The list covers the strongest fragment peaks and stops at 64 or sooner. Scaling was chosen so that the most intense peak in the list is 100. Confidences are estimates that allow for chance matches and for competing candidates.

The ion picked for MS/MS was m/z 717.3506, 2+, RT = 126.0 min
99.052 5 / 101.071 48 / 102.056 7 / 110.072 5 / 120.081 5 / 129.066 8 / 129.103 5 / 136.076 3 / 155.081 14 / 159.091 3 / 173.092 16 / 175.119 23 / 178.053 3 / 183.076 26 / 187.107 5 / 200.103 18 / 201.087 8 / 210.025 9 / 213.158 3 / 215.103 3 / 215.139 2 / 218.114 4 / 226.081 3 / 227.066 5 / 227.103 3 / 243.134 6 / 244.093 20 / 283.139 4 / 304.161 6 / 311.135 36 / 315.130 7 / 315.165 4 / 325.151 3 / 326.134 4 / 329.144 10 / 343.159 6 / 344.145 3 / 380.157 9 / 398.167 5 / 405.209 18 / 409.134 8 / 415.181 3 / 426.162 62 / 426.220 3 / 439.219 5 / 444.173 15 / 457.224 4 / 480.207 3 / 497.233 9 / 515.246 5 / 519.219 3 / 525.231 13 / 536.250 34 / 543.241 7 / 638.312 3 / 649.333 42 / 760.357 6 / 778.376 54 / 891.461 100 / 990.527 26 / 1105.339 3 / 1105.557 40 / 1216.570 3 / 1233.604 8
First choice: EAQDVLELMTER (prob. 99%)
PTMs: none | Chemical formula: C59H100N16O23S | Precursor mass error: -0.1 ppm | Bond coverage: 10 of 11 | From protein: Pentacotripeptide-repeat region of PRORP domain-containing protein (LtaPh_1809200, A0A640KFG6)
Fragment ions:
891.461 → y7
426.162 → b4-H2O
778.376 → y6
101.071 → Q immonium
649.333 → y5
1105.557 → y9
311.135 → b3-H2O
536.250 → y4
183.076 → b2-H2O
990.527 → y8
175.119 → y1
244.093 → int QD
405.209 → y3
200.103 → int AQ
173.092 → a2
444.173 → b4
525.231 → b5-H2O
329.144 → b3
201.087 → b2
1233.604 → y10
315.130 → int AQD
543.241 → b5
102.056 → a1
304.161 → y2
243.134 → int LE
343.159 → int QDV
515.246 → a5
187.107 → int DV-CO
215.103 → int DV
213.158 → int VL
638.312 → b6-H2O
519.219 → y4-NH3
215.139 → int LE-CO

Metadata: Organisms in this study: Leishmania tarentolae and Trypanosoma cruzi cruzi. For digestion, trypsin was used. Instrument: Q Exactive; fragmentation: HCD.